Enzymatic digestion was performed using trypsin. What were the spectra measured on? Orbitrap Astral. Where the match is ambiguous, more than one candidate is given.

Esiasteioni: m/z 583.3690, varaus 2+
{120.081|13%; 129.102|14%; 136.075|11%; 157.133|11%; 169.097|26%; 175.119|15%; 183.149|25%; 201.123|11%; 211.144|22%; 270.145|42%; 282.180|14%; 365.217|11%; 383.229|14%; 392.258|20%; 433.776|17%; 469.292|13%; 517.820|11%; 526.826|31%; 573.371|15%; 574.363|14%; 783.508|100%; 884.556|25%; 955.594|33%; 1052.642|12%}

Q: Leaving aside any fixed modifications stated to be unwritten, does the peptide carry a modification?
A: No, there is none to report.

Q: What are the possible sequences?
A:
#1 LPATPITVVVR (prob. 99%)

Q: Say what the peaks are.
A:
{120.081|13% [?]; 129.102|14% [?]; 136.075|11% [?]; 157.133|11% [?]; 169.097|26% [internal PA]; 175.119|15% [y1]; 183.149|25% [a2]; 201.123|11% [internal TV]; 211.144|22% [b2]; 270.145|42% [internal PAT]; 282.180|14% [b3]; 365.217|11% [b4-H2O]; 383.229|14% [b4]; 392.258|20% [y7++]; 433.776|17% [y8-H2O++]; 469.292|13% [y9-H2O++]; 517.820|11% [y10-H2O++]; 526.826|31% [y10++]; 573.371|15% [y5]; 574.363|14% [parent-H2O++]; 783.508|100% [y7]; 884.556|25% [y8]; 955.594|33% [y9]; 1052.642|12% [y10]}

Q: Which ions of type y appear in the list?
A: y1, y5, y7, y8, y9 and y10.

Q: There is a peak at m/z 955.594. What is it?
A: That peak, m/z 955.594, is y9: the last 9 residues (ATPITVVVR), charge 1+.

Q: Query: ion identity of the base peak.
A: For m/z 783.508, the assignment is y7: the last 7 residues (PITVVVR), charge 1+.